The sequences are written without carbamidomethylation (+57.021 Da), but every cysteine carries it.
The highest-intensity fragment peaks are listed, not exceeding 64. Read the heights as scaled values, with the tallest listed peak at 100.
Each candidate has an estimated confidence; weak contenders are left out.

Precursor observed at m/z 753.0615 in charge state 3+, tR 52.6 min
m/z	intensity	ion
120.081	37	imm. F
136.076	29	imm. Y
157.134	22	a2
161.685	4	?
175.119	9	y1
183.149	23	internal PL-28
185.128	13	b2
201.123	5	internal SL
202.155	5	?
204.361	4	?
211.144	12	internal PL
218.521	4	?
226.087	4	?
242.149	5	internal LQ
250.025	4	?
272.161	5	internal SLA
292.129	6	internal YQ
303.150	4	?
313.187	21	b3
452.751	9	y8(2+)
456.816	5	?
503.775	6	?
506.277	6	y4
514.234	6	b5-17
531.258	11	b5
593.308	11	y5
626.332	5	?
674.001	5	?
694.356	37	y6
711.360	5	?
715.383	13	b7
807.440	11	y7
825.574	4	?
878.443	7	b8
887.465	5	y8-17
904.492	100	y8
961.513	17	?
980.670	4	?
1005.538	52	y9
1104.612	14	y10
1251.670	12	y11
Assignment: ALQMSLAYQFVTPLTSMTVR - 0.99
Monoisotopic mass: 2256.1646 Da; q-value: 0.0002; Order taken from the database: A1-L2, M4-S5, L6-A7, M17-V19

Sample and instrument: Digested with trypsin. Instrument: Q Exactive.